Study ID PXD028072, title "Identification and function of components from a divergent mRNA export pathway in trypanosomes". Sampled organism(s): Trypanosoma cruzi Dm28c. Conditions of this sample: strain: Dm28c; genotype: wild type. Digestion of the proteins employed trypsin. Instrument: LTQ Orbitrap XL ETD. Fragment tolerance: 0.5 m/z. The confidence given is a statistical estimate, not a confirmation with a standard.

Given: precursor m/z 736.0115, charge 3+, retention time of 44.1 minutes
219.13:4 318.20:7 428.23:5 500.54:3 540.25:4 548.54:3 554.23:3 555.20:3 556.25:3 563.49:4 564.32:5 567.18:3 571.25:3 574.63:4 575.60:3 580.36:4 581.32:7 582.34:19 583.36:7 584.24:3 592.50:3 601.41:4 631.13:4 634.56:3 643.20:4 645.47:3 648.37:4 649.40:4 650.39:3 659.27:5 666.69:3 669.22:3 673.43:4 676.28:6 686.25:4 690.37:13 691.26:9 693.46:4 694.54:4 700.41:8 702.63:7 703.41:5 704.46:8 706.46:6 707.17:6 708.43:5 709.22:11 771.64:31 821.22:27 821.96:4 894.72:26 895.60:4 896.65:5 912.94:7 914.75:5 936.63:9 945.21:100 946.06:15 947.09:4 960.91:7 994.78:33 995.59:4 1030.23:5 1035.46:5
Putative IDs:
* M(ox)AVTFVGNNTC(cam)IQEM(ox)FRR, 0.90
PTMs: oxidation on M1, carbamidomethylation on C11 and oxidation on M15
Elemental formula: C92H148N28O29S3
Calculated mass: 2205.0129 Da
Backbone bonds with an ion: 5 of 17
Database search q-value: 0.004
Precursor neutral mass: 2205.013 Da
Peaks accounted for:
- 771.64: y12++
- 821.22: y13++
- 894.72: y14++
- 945.21: y15++
- 994.78: y16++
- 219.13: b2
- 318.20: b3
- 704.46: b7-H2O